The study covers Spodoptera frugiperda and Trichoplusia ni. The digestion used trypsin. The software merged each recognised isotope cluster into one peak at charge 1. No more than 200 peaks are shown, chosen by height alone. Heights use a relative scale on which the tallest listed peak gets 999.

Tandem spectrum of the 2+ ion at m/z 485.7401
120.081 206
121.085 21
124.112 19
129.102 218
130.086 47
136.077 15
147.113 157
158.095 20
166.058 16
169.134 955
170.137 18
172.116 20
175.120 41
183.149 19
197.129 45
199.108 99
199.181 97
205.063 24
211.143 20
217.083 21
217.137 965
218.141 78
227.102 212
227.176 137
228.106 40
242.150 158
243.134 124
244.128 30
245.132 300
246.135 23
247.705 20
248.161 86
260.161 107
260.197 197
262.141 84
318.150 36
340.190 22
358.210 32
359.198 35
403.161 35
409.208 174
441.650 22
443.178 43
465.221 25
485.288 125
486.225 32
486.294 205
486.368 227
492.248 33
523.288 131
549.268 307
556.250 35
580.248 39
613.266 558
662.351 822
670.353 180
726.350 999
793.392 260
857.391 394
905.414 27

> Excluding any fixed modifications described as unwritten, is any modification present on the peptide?
Yes, list oxidation on M5.

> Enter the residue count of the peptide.
8 residues.

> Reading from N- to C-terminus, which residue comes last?
K (lysine).

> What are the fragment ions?
120.081 -> imm F | 121.085 -> imm F 13C | 129.102 -> y1-H2O+ | 130.086 -> y1-NH3+ | 147.113 -> y1+ | 205.063 -> internal GM(ox) | 217.137 -> a2+ | 218.141 -> a2+ 13C | 244.128 -> y2-H2O+ | 245.132 -> b2+ | 246.135 -> b2+ 13C | 262.141 -> y2+ | 318.150 -> internal IGM(ox) | 409.208 -> y3+ | 465.221 -> internal IGM(ox)F | 492.248 -> y4-CH4SO+ | 549.268 -> y5-CH4SO+ | 556.250 -> y4+ | 613.266 -> y5+ | 662.351 -> y6-CH4SO+ | 726.350 -> y6+ | 793.392 -> y7-CH4SO+ | 857.391 -> y7+

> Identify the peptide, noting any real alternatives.
LMIGM(ox)FDK (confidence 90%); LMLGM(ox)FDK (confidence 5%)
These differ only by I and L, which have the same mass.

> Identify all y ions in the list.
y1, y2, y3, y4, y5, y6 and y7.

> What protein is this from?
SFRICE_009513 (SFRICE_009513, A0A2H1W9I2, Spodoptera frugiperda), residues 835 to 842 (other genes whose proteins hold it: 5).